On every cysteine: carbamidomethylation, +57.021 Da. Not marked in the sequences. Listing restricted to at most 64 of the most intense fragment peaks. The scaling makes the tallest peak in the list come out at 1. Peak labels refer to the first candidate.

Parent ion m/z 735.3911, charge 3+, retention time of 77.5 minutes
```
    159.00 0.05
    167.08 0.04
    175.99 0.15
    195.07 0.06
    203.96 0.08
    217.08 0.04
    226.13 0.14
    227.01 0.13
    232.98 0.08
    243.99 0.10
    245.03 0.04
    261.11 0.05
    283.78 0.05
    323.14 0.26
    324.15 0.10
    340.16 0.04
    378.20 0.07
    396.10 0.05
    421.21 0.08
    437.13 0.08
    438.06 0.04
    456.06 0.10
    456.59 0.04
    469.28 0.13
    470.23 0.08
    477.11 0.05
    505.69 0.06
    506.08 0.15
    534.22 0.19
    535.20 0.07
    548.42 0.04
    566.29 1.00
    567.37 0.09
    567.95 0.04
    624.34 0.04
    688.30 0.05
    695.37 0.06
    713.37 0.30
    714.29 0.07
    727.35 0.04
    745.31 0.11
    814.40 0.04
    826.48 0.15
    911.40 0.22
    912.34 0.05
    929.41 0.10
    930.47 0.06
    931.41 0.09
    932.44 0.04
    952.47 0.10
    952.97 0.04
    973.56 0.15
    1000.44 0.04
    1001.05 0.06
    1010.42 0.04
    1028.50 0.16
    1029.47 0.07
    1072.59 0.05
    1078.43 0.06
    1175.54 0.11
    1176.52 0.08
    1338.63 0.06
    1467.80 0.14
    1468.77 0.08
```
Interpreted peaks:
  175.99 a1
  203.96 b1
  226.13 y2-H2O
  243.99 y2
  283.78 y5 2+
  469.28 y4
  477.11 b4-H2O
  566.29 y5
  567.37 y5 iso1
  624.34 b5
  695.37 y6-H2O
  713.37 y6
  714.29 y6 iso1
  826.48 y7
  952.47 y18 2+
  973.56 y8
  1001.05 y19 2+
  1072.59 y9
  1467.80 y14
  1468.77 y14 iso1
Possible sequences: {"[Carbamyl]-CPPPELPGGPSVFIFPPKPK": "probable"}
Modifications: carbamylation on the N-terminus | Chemical formula: C105H158N24O26S | Intensity explained: 47% | Backbone bonds with an ion: 11 of 19 | Observed mass: 2203.151 Da

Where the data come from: Protease used: trypsin. The experiment used HCD for fragmentation. MS2 resolution: low (0.5 m/z tolerance).